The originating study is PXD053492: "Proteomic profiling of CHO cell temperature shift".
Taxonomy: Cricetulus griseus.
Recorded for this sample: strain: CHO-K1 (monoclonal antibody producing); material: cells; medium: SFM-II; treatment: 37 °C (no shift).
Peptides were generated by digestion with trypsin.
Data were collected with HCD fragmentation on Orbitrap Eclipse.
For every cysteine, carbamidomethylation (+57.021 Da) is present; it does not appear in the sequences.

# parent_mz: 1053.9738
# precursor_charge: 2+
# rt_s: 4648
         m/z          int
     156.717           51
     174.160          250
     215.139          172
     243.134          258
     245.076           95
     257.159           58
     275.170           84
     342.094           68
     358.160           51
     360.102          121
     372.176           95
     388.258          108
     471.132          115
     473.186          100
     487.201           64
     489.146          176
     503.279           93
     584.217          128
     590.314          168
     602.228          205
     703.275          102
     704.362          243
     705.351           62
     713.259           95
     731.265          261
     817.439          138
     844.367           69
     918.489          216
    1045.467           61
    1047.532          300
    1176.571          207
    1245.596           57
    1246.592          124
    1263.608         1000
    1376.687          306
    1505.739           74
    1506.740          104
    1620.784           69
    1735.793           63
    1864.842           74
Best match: LEEDDEISEETLNSDIQK
Assignment confidence: 99%
Mods: none | Chemical formula: C86H139N21O40 | Error: -7.5 ppm | Share of listed intensity explained: 92% | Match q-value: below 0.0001 | Residues the ladder does not order: L1-E2, Q17-K18
Peak identities:
1263.608 y11+
1376.687 y12+
1047.532 y9+
731.265 b6+
243.134 b2+
704.362 y6+
918.489 y8+
1176.571 y10+
602.228 b5+
489.146 internal EEDD
215.139 a2+
590.314 y5+
817.439 y7+
584.217 b5-H2O+
1246.592 y11-NH3+
360.102 internal EDD
388.258 y3+
1506.740 y13+ M+1
703.275 a6+
473.186 internal DDEI
245.076 internal ED
713.259 b6-H2O+
372.176 b3+
503.279 y4+
275.170 y2+
1505.739 y13+
1864.842 y16+
844.367 b7+
1620.784 y14+
342.094 internal EDD-H2O
487.201 b4+
1735.793 y15+
1045.467 p-NH3++
257.159 y2-H2O+
1245.596 y11-H2O+
358.160 internal DEI